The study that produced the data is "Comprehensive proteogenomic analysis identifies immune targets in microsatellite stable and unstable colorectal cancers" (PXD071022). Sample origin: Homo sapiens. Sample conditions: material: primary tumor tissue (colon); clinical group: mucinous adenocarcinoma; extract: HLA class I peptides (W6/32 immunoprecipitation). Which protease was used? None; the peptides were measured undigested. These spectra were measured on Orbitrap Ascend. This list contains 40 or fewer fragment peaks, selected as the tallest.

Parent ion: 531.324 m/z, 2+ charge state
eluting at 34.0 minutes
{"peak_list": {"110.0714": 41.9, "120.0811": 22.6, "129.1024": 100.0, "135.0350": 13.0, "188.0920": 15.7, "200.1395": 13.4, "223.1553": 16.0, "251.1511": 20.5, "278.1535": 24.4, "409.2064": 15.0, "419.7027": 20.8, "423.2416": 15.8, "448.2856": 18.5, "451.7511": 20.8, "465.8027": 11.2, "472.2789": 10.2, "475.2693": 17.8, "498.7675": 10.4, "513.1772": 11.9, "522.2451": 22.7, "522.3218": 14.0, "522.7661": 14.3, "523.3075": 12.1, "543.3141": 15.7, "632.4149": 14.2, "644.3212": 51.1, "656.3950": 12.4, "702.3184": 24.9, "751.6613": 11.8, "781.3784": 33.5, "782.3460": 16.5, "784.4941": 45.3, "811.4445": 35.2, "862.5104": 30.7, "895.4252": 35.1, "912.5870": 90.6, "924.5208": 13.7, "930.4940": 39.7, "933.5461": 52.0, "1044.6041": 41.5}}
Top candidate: KATEKILKM
How sure: 98%
Modifications: none | Formula: C47H88N12O13S | Share of listed intensity explained: 31% | Cleavages seen: 5 of 8 | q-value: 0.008 | Order not fixed by the main ion series: T3-E4, K5-L7
Explained peaks:
mz,ion
278.1535,y(2)
632.4149,y(5)
862.5104,y(7)
933.5461,y(8)
200.1395,b(2)
784.4941,b(7)
912.5870,b(8)
423.2416,y(7)-NH3 2+
448.2856,b(8)-NH3 2+
522.3218,p-H2O 2+
472.2789,internal-TEKI